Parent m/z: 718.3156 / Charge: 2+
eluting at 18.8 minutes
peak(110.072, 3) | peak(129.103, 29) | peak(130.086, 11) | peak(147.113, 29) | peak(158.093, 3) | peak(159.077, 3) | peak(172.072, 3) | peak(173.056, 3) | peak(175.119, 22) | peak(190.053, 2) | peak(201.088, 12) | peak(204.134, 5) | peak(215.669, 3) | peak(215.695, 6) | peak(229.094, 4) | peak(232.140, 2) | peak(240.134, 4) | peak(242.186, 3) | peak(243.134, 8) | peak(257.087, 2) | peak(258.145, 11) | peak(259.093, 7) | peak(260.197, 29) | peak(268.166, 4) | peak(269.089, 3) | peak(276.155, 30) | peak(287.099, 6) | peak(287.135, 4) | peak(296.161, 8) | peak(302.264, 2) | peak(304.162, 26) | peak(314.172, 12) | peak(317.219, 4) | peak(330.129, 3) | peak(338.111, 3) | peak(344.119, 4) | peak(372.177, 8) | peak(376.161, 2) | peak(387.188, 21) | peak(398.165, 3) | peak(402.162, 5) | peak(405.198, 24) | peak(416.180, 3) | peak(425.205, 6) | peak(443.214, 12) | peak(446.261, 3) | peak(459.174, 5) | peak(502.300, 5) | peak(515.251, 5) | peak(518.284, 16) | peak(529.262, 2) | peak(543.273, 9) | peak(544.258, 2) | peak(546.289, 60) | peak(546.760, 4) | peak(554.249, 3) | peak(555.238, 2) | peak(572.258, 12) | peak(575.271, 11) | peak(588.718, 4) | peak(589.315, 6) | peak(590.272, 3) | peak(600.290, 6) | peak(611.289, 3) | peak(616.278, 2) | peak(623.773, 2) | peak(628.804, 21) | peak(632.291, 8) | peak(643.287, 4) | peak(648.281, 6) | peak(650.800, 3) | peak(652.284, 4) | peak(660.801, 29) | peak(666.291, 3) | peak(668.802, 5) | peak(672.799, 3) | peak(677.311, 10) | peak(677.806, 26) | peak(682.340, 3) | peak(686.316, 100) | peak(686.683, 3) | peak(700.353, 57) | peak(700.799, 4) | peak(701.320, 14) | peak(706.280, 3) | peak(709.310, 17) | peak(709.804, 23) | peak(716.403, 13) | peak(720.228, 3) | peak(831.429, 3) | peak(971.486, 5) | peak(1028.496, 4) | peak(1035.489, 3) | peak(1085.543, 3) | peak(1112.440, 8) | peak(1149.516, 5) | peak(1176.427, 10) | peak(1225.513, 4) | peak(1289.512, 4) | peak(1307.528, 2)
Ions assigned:
  686.316 precursor-CH4SO^2
  147.113 y1
  260.197 y2
  660.801 y13^2
  129.103 y1-H2O
  709.804 precursor-NH3^2
  628.804 y13-CH4SO^2
  709.310 precursor-H2O^2
  716.403 y6
  130.086 y1-NH3
  575.271 y11^2
  1176.427 b12
  543.273 y11-CH4SO^2
  1112.440 b12-CH4SO
  632.291 y12^2
  600.290 y12-CH4SO^2
  287.099 b3
  1149.516 y11
  971.486 y9-CH4SO
  1289.512 b13
  1225.513 b13-CH4SO
  546.760 y10^2
  344.119 b4
  229.094 int. GNG
  588.718 b12^2
  652.284 y13-NH3^2
  446.261 y4
  269.089 b3-H2O
  172.072 int. GGG
  1035.489 y9
  173.056 b2
  242.186 y2-H2O
  831.429 y7
  720.228 b8
  623.773 y12-NH3^2
Top hit: DGNGGGM(ox)DNRGELK
Confidence in the match: 99%
Modifications: oxidation on M7; Monoisotopic mass: 1434.6158 Da; Precursor error: +0.6 ppm; Matched intensity: 43%; Bonds covered: 10 of 13; Source protein: Uncharacterized protein (Esi_0466_0010, D7G262); Residues: 268-281; Taxon: Ectocarpus siliculosus; Stretches of unproven order: G6-M7, N9-R10, G11-E12

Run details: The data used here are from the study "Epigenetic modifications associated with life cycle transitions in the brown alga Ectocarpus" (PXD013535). Sample from Ectocarpus siliculosus. Recorded for this sample: strain: Ec32; material: histones from isolated nuclei; extract: acid-extracted histones, SDS-PAGE gel band, protease digest. Protein cleavage by trypsin. Instrument used: Q Exactive HF-X. Fragmentation used: HCD.